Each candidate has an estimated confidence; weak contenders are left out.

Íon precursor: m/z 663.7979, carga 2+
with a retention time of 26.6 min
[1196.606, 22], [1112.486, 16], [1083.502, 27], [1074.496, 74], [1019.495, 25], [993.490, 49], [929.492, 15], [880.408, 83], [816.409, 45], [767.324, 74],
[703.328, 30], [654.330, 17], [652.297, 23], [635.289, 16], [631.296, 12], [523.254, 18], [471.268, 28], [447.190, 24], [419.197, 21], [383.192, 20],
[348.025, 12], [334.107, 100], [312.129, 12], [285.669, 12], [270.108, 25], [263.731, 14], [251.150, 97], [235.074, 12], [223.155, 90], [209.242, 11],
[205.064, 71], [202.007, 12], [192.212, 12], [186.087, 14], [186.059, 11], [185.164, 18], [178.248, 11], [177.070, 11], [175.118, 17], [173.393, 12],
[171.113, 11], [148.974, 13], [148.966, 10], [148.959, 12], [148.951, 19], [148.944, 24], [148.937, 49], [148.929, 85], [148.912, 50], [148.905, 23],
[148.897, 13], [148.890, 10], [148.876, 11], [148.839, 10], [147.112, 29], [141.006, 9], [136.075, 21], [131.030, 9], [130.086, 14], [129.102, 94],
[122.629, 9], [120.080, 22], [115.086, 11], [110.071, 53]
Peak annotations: 147.112: y1 +K; 523.254: y4 +TM(ox)Q; 652.297: y5 +E; 767.324: y6 +D; 880.408: y7 +I; 993.490: y8 +I; 205.064: b2 +M(ox)G; 334.107: b3 +E; 447.190: b4 +I; 129.102: y1-H2O; 130.086: y1-NH3; 703.328: y6-CH4SO; 816.409: y7-CH4SO; 929.492: y8-CH4SO; 270.108: b3-CH4SO; 383.192: b4-CH4SO; 177.070: a2; 419.197: a4
Match: M(ox)GEIIDETM(ox)QK
P(correct): 99%
Modified residues: oxidation on M1 and oxidation on M9; Elemental formula: C53H91N13O22S2; Calculated monoisotopic mass: 1325.5843 Da; Error: -2.3 ppm; From protein: 1-deoxy-D-xylulose 5-phosphate reductoisomerase (dxr, A0A2G8IAV9); Position in protein: 345-355; Protein's organism: Prevotella intermedia; Neutral mass: 1325.581 Da; Residues the ladder does not order: M1-G2, T8-Q10

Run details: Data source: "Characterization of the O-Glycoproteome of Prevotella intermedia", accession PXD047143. Sample species: Prevotella intermedia ATCC 25611 = DSM 20706. Prevotella intermedia was fractionated into membrane, soluble, detergent-extracted inner membrane and outer membrane vesicle samples to characterise its O-glycoproteome. Some membrane and vesicle samples were partially deglycosylated with trifluoromethanesulfonic acid. Proteins were separated by SDS-PAGE into 12 gel segments, digested and analysed by LC-MS/MS. Sample details: strain: ATCC 25611. Proteolysis was carried out with trypsin. Instrument of acquisition: Orbitrap Fusion Lumos.